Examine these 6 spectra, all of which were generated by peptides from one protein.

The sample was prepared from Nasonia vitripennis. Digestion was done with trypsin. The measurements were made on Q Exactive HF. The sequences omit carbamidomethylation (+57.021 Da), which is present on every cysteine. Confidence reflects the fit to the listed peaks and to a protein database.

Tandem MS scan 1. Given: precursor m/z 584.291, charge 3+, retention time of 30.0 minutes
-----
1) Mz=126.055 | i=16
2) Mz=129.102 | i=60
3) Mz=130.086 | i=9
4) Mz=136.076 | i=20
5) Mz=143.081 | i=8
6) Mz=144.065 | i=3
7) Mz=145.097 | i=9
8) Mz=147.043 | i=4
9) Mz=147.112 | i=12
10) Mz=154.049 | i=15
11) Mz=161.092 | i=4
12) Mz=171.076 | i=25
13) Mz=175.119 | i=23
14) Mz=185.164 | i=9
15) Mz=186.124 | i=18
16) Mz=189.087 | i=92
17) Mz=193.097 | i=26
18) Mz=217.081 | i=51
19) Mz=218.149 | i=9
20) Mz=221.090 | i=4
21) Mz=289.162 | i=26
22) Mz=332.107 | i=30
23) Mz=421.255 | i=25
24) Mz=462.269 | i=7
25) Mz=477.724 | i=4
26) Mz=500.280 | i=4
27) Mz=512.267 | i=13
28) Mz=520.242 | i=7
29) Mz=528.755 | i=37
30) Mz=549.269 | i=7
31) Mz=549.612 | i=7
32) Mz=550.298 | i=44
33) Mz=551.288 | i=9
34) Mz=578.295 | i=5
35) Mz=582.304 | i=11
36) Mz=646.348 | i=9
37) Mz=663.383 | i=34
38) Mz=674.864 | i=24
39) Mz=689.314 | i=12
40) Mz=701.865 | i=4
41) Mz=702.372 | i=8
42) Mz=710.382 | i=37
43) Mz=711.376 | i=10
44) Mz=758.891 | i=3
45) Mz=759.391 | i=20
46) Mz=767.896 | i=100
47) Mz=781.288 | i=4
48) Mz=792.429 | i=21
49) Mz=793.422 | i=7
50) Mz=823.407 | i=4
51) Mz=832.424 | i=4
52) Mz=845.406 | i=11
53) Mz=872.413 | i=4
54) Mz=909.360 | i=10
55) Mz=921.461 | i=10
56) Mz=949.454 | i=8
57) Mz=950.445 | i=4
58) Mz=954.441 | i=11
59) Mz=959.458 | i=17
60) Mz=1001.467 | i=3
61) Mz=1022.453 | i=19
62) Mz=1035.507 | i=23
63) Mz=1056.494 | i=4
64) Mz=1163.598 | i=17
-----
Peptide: SEDAGKKNEELEFVR
How sure: firm
Assigned peaks:
ion	m/z
y1+	175.119
y3+	421.255
y4+	550.298
y5+	663.383
y6+	792.429
y7+	921.461
y8+	1035.507
y9+	1163.598
y9++	582.304
y10++	646.348
y11++	674.864
y12++	710.382
y13++	767.896
y13+++	512.267
y14++	832.424
b2+	217.081
b3+	332.107
y12-NH3++	701.865
y13-H2O++	758.891
y13-NH3++	759.391
y14-H2O++	823.407
a2+	189.087
precursor-H2O+++	578.295
GK internal	186.124
KKNE internal	500.280

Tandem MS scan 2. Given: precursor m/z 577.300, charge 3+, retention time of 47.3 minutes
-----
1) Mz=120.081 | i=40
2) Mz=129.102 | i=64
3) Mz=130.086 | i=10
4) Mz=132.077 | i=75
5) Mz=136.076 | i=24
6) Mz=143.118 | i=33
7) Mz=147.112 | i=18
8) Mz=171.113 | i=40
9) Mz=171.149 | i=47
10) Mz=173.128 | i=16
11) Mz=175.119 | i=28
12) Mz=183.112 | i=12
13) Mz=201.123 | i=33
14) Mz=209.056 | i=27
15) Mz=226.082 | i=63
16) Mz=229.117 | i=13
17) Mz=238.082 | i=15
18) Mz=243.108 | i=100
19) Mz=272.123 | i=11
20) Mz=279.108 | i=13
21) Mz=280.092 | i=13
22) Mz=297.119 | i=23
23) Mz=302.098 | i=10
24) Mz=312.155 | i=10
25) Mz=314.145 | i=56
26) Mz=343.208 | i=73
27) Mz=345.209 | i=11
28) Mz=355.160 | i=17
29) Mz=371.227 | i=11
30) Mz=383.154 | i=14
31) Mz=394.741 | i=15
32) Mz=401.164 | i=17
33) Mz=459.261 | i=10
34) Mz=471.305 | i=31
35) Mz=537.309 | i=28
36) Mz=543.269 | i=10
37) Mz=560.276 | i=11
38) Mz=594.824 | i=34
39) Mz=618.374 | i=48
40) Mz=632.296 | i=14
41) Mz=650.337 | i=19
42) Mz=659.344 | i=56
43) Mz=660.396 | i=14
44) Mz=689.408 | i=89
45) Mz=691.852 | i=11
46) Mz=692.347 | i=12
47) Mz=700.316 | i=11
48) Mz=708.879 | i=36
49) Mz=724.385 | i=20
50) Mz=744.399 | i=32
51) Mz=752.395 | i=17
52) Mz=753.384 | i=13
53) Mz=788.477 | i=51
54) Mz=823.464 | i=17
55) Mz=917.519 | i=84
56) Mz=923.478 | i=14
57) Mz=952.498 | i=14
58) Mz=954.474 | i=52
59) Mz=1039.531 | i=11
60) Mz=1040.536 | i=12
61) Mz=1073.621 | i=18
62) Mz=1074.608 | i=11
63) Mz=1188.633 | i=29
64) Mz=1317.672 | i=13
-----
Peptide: NQAVEDGVEVAFKPAR
How sure: firm
Assigned peaks:
ion	m/z
y1+	175.119
y3+	343.208
y4+	471.305
y5+	618.374
y6+	689.408
y6++	345.209
y7+	788.477
y7++	394.741
y8+	917.519
y8++	459.261
y10+	1073.621
y10++	537.309
y11+	1188.633
y11++	594.824
y12+	1317.672
y12++	659.344
y13++	708.879
y14++	744.399
b2+	243.108
b3+	314.145
y12-H2O++	650.337
b2-NH3+	226.082
b3-NH3+	297.119
AV-CO internal	143.118
AV internal	171.113
VE-CO internal	201.123
VE internal	229.117
DGV internal	272.123
EDG internal	302.098
VEDG internal	401.164
F immonium	120.081

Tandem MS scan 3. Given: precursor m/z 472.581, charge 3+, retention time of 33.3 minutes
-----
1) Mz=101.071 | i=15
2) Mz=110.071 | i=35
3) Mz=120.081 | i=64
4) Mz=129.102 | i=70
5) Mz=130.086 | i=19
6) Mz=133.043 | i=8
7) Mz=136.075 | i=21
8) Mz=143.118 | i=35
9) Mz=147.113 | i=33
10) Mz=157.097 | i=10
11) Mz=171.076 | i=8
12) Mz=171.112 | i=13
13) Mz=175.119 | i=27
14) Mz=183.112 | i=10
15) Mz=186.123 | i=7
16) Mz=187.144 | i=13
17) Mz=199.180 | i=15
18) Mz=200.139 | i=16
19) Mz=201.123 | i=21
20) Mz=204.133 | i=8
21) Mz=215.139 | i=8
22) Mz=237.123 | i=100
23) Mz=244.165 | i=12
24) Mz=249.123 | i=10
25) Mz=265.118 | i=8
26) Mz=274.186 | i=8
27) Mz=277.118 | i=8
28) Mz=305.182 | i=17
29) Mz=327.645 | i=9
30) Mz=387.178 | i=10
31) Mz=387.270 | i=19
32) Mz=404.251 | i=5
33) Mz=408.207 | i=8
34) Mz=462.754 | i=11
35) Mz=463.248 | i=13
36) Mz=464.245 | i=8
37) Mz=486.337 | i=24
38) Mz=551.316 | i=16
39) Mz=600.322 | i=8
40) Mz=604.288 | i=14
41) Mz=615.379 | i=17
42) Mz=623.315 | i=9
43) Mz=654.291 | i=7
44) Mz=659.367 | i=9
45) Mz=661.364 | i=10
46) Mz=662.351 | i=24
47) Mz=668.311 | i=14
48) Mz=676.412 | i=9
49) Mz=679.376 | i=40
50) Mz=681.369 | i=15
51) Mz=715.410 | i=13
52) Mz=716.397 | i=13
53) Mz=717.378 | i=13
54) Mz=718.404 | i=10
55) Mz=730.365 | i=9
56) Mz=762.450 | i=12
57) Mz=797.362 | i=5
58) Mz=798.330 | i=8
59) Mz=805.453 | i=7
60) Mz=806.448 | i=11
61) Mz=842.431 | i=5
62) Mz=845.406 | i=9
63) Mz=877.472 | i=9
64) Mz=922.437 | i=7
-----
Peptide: TDKGHDFEVIVR
How sure: firm
Assigned peaks:
ion	m/z
y1+	175.119
y2+	274.186
y3+	387.270
y4+	486.337
y5+	615.379
y6+	762.450
y7+	877.472
y10++	600.322
b6+	654.291
b6++	327.645
H immonium	110.071
F immonium	120.081

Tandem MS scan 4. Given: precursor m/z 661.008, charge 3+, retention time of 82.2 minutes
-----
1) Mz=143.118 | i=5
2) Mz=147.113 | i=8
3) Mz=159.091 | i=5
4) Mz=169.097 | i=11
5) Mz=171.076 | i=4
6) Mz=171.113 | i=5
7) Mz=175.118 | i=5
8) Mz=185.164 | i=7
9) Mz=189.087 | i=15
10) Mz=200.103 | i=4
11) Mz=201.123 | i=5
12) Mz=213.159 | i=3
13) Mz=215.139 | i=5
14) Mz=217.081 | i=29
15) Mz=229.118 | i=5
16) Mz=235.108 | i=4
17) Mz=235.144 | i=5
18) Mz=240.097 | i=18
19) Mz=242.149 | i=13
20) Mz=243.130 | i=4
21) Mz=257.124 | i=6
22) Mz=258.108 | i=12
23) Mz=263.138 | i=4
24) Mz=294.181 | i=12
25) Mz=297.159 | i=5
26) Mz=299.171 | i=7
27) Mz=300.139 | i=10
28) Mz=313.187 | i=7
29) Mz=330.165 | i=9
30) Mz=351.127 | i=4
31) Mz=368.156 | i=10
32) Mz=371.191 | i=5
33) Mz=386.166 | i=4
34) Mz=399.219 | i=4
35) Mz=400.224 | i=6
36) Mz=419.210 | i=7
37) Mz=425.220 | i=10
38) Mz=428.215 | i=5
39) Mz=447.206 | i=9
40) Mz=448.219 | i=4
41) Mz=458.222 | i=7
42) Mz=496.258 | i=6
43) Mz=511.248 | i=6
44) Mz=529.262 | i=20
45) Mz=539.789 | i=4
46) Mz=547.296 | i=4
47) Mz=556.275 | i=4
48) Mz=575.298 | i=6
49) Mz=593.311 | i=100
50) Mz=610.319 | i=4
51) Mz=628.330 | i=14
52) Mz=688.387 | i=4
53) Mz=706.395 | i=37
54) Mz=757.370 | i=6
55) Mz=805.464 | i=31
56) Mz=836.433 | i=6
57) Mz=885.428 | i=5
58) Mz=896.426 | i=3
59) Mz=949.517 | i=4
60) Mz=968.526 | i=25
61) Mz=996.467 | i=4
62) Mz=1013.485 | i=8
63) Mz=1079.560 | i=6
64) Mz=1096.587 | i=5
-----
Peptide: SEIQAVEQQYVIPAMFK
How sure: firm
Assigned peaks:
ion	m/z
y1+	147.113
y2+	294.181
y3+	425.220
y4+	496.258
y5+	593.311
y5++	297.159
y6+	706.395
y7+	805.464
y8+	968.526
y9+	1096.587
b2+	217.081
b3+	330.165
b4+	458.222
b5+	529.262
b6+	628.330
b7+	757.370
b8+	885.428
b9+	1013.485
y9-NH3+	1079.560
b5-H2O+	511.248
b6-H2O+	610.319
b9-NH3+	996.467
a2+	189.087
AV-CO internal	143.118
PA internal	169.097
AV internal	171.113
VI-CO internal	185.164
QA internal	200.103
VE-CO internal	201.123
VI internal	213.159
VE internal	229.118
YV-CO internal	235.144
EQ-H2O internal	240.097
IQ internal	242.149
QQ internal	257.124
EQ internal	258.108
YV internal	263.138
QAV internal	299.171
PAM internal	300.139
IQA internal	313.187
EQQ-H2O internal	368.156
EIQ internal	371.191
EQQ internal	386.166
QAVE internal	428.215
PAMF internal	447.206

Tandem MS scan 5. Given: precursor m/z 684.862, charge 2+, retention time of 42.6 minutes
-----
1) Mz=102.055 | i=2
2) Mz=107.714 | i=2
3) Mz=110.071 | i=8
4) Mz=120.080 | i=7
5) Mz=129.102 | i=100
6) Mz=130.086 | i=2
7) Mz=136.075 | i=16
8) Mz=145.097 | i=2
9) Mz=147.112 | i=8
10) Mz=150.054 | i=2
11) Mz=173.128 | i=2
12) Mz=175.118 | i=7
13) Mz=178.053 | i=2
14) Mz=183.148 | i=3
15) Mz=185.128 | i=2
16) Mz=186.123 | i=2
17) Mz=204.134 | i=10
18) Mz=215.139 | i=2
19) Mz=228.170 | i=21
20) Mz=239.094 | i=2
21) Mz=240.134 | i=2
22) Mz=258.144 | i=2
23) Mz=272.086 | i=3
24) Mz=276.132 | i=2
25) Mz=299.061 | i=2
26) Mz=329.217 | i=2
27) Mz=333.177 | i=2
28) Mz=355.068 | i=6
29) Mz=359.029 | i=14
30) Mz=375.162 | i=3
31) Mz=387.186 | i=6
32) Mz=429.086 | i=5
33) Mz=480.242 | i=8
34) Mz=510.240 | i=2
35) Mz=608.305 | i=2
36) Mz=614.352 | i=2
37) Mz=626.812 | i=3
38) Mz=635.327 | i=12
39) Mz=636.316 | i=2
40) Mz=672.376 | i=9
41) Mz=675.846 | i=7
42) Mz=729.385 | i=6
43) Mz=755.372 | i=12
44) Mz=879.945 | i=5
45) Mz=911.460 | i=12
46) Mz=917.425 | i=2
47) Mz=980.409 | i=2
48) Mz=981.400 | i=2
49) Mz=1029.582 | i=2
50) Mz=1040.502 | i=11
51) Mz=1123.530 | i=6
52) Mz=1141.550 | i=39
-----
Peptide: VKTEGVFQFEGK
How sure: firm
Assigned peaks:
ion	m/z
y1+	147.112
y2+	204.134
y3+	333.177
y4+	480.242
y5+	608.305
y6+	755.372
y8+	911.460
y9+	1040.502
y10+	1141.550
y11++	635.327
b2+	228.170
b3+	329.217
b6+	614.352
y1-H2O+	129.102
y1-NH3+	130.086
y2-H2O+	186.123
y10-H2O+	1123.530
y11-NH3++	626.812
FQ internal	276.132
TEGV internal	387.186
E immonium	102.055
F immonium	120.080

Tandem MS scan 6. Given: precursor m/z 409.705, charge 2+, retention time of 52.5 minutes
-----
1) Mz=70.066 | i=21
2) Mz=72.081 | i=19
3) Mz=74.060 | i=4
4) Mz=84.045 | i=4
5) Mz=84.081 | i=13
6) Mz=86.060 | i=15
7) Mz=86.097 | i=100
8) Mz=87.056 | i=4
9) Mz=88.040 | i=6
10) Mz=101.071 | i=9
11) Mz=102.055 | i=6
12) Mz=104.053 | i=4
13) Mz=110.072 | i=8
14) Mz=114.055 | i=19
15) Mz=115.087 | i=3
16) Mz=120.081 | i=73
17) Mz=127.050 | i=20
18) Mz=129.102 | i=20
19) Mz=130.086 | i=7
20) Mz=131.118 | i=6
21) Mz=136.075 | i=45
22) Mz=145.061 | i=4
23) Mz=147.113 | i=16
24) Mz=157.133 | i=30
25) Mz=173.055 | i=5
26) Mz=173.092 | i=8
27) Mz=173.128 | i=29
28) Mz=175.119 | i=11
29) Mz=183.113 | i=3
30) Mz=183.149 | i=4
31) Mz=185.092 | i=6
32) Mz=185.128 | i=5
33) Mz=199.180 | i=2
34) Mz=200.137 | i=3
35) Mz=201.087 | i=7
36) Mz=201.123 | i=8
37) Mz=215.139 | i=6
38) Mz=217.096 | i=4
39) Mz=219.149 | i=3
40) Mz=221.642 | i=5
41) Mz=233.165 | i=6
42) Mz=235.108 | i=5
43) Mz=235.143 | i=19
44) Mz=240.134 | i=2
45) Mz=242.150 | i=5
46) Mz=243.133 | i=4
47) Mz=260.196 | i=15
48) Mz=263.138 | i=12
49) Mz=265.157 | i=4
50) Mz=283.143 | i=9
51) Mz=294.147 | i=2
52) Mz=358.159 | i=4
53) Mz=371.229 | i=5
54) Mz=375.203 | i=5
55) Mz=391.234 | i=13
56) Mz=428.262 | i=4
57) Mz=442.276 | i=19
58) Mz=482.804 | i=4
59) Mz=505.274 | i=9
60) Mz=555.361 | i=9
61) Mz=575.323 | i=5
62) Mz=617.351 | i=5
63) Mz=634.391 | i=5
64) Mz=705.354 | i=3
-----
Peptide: (+42.01)-AAENPFK
How sure: firm
Assigned peaks:
ion	m/z
y1+	147.113
y3+	391.234
y4+	505.274
y6+	705.354
b1+	114.055
b2+	185.092
y1-H2O+	129.102
y1-NH3+	130.086
a1+	86.060
P immonium	70.066
E-H2O immonium	84.045
K-NH3 immonium	84.081
N immonium	87.056
E immonium	102.055
F immonium	120.081

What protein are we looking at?
Cytoplasmic aconitate hydratase (A0A7M7TAC9).

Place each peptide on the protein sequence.
AAENPFK (2-8), NQAVEDGVEVAFKPAR (70-85), SEDAGKKNEELEFVR (138-152), VKTEGVFQFEGK (412-423), SEIQAVEQQYVIPAMFK (597-613), TDKGHDFEVIVR (856-867).

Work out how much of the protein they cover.
9% of the sequence (79 out of 891 residues).